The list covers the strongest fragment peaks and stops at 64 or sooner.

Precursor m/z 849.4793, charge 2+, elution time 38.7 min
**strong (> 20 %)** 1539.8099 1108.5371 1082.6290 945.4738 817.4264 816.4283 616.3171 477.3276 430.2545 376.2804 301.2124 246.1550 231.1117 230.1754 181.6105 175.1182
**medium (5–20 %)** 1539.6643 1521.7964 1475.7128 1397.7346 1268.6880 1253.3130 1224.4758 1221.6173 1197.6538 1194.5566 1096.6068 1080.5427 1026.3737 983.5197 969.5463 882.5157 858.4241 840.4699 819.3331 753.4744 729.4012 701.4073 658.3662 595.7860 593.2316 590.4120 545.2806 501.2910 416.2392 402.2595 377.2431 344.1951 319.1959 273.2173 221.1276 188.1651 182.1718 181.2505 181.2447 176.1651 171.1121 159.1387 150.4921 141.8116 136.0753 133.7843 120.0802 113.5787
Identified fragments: y1 at 376.2804, y2 at 477.3276, y3 at 590.4120, y4 at 753.4744, y5 at 882.5157, y6 at 969.5463, y7 at 1082.6290, y8 at 1197.6538, y9 at 1268.6880, y10 at 1397.7346, b1 at 301.2124, b2 at 430.2545, b3 at 501.2910, b4 at 616.3171, b5 at 729.4012, b6 at 816.4283, b7 at 945.4738, b8 at 1108.5371, b9 at 1221.6173, a1 at 273.2173, a2 at 402.2595, a5 at 701.4073, a8 at 1080.5427, prec-H2O++ at 840.4699, Imm-Y at 136.0753
Top hit: [+229.1629]-AEADISEYITK[+229.1629], probability 99%
PTMs: a TMT 6/10/11-plex tag on the N-terminus and a TMT 6/10/11-plex tag on K11
Chemical formula: C70[13C]8H126N14[15N]2O25
Precursor mass error: +8.9 ppm
Intensity explained: 42%
Backbone bonds with an ion: 10 of 10
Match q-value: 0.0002
Source protein: Protein GnsB (gnsB, P77695)
Precursor neutral mass: 1696.944 Da

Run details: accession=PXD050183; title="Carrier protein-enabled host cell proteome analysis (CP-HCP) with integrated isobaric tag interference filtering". The sample derives from Escherichia coli. Conditions of this sample: strain: DH5-alpha; material: cell lysate digest; medium: LB broth. The protease here was trypsin. The spectra come from Orbitrap Fusion, and fragmentation was by HCD.